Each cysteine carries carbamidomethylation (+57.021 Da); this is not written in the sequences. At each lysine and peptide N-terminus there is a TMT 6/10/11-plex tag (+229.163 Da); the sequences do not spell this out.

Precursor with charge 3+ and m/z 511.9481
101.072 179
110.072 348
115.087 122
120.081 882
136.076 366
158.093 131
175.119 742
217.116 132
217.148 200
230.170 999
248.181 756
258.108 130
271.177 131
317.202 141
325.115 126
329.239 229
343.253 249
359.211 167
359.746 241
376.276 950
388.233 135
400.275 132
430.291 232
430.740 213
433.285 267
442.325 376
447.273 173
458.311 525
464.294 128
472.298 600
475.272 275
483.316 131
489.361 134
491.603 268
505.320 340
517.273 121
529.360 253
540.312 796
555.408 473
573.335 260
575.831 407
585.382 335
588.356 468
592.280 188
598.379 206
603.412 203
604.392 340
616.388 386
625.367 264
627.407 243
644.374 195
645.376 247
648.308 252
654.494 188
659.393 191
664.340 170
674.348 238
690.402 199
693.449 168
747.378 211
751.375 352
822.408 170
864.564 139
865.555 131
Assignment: SASLAQVNDMLR (confident)
Modified residues: only the fixed ones
Formula: C61[13C]4H113N18[15N]O21S
Bond coverage: 8 of 11
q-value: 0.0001
Source protein: Ciliary rootlet coiled-coil, rootletin (Crocc, A0A8I5ZN13)
Residues: 231-242
Species: Rattus norvegicus
Peaks accounted for:
- 101.072: Q immonium
- 158.093: y1-NH3
- 175.119: y1
- 230.170: cleaved tag
- 271.177: y2-NH3
- 317.202: b1
- 388.233: b2
- 447.273: a3
- 475.272: b3
- 588.356: b4
- 648.308: y5
- 659.393: b5
- 747.378: y6

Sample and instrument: The sample was obtained from Rattus norvegicus. The sample: material: adenohypophysis; multiplexed conditions: negative control and GnRH (gonadorelin) treated. Enzyme used for proteolysis: trypsin. How were the spectra acquired? On Q Exactive HF, using HCD.